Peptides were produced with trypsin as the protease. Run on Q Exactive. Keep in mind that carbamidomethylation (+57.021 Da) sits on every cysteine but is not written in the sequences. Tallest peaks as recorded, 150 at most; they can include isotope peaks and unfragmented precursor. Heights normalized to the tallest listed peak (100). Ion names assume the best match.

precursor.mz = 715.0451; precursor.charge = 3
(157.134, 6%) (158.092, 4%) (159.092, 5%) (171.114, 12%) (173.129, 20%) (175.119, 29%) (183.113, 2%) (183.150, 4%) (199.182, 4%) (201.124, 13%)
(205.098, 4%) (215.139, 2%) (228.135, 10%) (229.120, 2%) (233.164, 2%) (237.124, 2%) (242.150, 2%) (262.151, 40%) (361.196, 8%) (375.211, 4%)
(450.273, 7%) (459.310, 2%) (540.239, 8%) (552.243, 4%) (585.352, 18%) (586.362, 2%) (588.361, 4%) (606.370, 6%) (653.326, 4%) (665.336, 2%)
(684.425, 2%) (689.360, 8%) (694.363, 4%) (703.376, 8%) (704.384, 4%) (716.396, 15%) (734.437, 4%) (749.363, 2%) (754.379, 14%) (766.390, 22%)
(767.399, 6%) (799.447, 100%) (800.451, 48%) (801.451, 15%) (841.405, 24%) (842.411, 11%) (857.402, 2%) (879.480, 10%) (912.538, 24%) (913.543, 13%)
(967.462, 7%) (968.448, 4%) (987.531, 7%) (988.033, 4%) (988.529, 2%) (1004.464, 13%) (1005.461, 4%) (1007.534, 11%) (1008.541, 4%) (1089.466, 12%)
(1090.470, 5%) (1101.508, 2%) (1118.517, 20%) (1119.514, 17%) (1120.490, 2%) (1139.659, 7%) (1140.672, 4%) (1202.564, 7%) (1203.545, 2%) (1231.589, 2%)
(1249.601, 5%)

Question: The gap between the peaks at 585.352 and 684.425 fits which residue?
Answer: Here the gap is 99.073, a match for valine (V) with its residue mass of 99.068.

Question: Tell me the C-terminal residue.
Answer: R = arginine.

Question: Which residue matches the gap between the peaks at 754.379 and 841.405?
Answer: The spacing comes out at 87.026. That corresponds to serine (S), residue mass 87.032.

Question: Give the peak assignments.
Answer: 175.119 is y(1) +R | 262.151 is y(2) +S | 540.239 is y(4) +YD | 653.326 is y(5) +L | 754.379 is y(6) +T | 841.405 is y(7) +S | 1004.464 is y(8) +Y | 1118.517 is y(9) +N | 1231.589 is y(10) +I | 375.211 is b(3) +RFA | 585.352 is b(5) +PL | 684.425 is b(6) +V | 799.447 is b(7) +D | 912.538 is b(8) +I | 1139.659 is b(10) +IN | 158.092 is y(1)-17 | 1101.508 is y(9)-17 | 201.124 is int. DI-28 | 215.139 is int. TL | 228.135 is int. IN | 229.120 is int. DI | 800.451 is b(7) iso1 | 801.451 is b(7) iso2 | 842.411 is y(7) iso1 | 913.543 is b(8) iso1 | 1005.461 is y(8) iso1 | 1119.514 is y(9) iso1 | 1140.672 is b(10) iso1

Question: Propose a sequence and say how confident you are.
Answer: RFAPLVDIINYSTLYDSR
Confidence: high, 99%
Likely interfering peptide: ALGYM(ox)IAQCLGAICGVGFVK (3+, m/z 715.36): 242.150 is b(3) | 450.273 is y(4) | 665.336 is b(6) | 766.390 is y(7) | 879.480 is y(8) | 1007.534 is y(10)